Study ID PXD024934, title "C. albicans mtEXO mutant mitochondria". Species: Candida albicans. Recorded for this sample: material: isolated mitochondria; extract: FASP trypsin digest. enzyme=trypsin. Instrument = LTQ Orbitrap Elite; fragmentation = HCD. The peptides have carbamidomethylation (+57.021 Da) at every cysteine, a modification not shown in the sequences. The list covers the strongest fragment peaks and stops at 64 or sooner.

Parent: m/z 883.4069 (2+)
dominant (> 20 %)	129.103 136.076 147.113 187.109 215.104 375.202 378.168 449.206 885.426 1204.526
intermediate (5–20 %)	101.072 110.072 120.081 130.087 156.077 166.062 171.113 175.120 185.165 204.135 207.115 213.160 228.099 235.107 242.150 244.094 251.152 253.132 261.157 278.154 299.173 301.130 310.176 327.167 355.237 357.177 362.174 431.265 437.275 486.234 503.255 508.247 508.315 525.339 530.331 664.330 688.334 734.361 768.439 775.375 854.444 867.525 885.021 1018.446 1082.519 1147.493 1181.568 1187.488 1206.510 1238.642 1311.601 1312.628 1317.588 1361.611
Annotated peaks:
147.113 → y1
204.135 → y2
375.202 → y4
503.255 → y5
688.334 → y7
775.375 → y8
1018.446 → y10
1147.493 → y11
1204.526 → y12
1317.588 → y13
215.104 → b2
378.168 → b3
449.206 → b4
129.103 → y1-18
130.087 → y1-17
486.234 → y5-17
1187.488 → y12-17
187.109 → a2
171.113 → int LG
207.115 → int YA-28
235.107 → int YA
242.150 → int ALG
244.094 → int EN
101.072 → immonium Q
136.076 → immonium Y
Call: DVYALGENESGQQGNGK
Confidence in the match: very strong, 99%
Mods: none
Elemental formula: C72H112N22O30
Calculated mass: 1764.7915 Da
Error: +4.4 ppm
Matched intensity: 55%
Observed mass: 1764.799 Da
Stretches of unproven order: D1-V2, N8-E9, G11-Q12, G14-N15